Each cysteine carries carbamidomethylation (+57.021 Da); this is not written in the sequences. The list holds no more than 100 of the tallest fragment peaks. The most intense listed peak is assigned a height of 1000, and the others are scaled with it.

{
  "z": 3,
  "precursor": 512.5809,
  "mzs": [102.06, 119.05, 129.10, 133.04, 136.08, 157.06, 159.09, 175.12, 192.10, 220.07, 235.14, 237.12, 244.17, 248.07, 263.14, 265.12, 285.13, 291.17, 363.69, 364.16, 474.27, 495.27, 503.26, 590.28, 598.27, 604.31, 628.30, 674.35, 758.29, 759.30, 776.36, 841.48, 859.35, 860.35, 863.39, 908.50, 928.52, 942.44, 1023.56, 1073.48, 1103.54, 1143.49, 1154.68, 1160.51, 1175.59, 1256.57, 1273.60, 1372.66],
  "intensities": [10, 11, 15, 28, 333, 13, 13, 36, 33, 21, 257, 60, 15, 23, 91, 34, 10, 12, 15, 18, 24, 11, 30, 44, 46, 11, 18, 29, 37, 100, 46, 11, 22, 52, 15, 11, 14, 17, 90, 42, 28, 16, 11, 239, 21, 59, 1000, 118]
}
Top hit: YVLSMSEERHER, confident
PTMs: none
Explained intensity: 70%
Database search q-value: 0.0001
Organism: Homo sapiens
Residues whose order the peaks leave open: S6-E7, E8-E11
Peaks accounted for: 1273.60: y10, 136.08: imm. Y, 235.14: a2, 1160.51: y9, 1372.66: y11, 263.14: b2, 1256.57: y10-NH3, 1073.48: y8, 175.12: y1, 628.30: y10-H2O++, 942.44: y7, 1143.49: y9-NH3, 363.69: y5++, 102.06: imm. E

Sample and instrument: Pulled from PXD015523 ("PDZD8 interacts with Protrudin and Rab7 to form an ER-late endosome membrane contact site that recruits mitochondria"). Origin (species): Homo sapiens. Enzymatic digestion was performed using trypsin. The instrument was Q Exactive Plus. Note that fragments of known charge are reported as if singly charged.